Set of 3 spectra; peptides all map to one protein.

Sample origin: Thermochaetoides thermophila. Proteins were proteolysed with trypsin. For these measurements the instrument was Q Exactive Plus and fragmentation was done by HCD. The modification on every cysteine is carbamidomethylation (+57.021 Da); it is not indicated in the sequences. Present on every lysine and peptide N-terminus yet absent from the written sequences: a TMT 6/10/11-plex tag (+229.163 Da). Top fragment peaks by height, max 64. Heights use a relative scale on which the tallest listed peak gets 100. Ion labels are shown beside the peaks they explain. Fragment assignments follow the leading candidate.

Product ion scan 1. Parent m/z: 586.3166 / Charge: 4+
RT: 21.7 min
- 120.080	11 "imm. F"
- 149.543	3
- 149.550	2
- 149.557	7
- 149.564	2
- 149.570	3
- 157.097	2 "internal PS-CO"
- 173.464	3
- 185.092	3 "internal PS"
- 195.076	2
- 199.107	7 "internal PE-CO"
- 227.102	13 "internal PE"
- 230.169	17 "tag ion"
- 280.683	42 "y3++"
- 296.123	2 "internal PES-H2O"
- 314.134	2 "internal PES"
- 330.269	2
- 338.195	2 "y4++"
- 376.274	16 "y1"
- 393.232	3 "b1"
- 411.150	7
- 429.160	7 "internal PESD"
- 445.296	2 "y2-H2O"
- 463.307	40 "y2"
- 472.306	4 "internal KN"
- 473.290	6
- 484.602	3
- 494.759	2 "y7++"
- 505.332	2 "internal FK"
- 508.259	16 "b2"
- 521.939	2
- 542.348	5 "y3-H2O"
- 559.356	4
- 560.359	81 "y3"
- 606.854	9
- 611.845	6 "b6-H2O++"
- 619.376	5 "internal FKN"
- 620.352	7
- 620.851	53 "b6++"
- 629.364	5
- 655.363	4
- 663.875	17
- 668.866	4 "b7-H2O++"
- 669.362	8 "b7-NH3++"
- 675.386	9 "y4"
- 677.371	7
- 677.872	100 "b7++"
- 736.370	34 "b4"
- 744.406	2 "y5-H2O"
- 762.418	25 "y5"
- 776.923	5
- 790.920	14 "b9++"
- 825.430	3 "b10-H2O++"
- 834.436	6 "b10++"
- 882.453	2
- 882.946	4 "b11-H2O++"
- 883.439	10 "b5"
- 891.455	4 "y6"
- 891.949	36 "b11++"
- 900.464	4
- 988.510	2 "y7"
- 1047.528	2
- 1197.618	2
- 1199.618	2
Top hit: YDLDFKNPESDPSK (confidence 0.99)

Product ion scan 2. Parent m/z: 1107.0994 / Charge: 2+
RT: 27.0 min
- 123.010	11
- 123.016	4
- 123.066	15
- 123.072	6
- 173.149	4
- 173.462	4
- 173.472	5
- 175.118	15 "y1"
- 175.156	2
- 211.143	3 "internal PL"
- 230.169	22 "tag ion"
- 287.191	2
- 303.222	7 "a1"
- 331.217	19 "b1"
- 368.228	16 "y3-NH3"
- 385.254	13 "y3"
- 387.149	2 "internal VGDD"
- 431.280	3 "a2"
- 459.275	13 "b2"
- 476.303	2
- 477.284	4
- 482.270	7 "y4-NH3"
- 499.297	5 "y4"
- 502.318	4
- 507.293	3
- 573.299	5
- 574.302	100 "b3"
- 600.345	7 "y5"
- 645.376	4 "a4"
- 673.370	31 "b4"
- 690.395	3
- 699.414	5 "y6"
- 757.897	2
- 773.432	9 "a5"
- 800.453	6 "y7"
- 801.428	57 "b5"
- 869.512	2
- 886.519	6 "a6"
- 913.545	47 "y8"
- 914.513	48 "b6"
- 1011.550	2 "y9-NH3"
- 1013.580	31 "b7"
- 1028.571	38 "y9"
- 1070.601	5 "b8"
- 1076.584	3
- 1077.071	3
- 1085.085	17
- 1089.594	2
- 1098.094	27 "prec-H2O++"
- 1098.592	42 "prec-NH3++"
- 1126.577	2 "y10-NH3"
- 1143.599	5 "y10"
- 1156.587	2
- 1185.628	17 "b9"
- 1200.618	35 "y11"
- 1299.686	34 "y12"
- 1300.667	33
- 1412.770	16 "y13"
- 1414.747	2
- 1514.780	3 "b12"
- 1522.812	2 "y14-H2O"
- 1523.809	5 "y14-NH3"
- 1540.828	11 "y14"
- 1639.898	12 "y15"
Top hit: TQDVQIVGDDLTVTNPLR (confidence 0.99)

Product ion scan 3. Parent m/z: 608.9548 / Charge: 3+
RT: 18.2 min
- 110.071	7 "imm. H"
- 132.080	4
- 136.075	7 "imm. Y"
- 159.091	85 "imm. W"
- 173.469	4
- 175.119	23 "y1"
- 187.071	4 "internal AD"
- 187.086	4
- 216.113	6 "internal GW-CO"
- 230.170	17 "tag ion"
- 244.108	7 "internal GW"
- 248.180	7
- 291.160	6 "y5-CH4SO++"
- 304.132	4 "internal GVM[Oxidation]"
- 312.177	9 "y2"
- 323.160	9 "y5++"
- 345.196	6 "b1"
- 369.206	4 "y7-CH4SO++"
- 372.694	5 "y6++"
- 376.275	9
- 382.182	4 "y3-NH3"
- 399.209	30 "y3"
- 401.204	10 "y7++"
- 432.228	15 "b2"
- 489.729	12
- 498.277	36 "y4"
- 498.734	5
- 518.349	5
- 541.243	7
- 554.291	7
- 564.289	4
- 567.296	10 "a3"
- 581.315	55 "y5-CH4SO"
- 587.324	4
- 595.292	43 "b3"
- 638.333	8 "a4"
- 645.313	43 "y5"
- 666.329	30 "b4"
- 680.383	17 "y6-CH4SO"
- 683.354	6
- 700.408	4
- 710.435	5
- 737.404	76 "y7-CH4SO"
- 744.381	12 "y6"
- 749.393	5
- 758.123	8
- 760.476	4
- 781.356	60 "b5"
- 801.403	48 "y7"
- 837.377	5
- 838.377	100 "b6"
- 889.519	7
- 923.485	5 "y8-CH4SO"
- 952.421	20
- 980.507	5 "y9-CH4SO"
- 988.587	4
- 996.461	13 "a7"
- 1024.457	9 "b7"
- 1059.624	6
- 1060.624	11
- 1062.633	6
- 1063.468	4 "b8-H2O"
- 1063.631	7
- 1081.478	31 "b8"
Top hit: DSYADGWGVM[Oxidation]VSHR (confidence 0.99)

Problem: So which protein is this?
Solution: Enolase (CTHT_0067300, G0SGR6, Chaetomium thermophilum).

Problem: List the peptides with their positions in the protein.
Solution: YDLDFKNPESDPSK (260-273), TQDVQIVGDDLTVTNPLR (314-331), DSYADGWGVMVSHR (363-376).

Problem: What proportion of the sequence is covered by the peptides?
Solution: 11% of the sequence (46 out of 438 residues).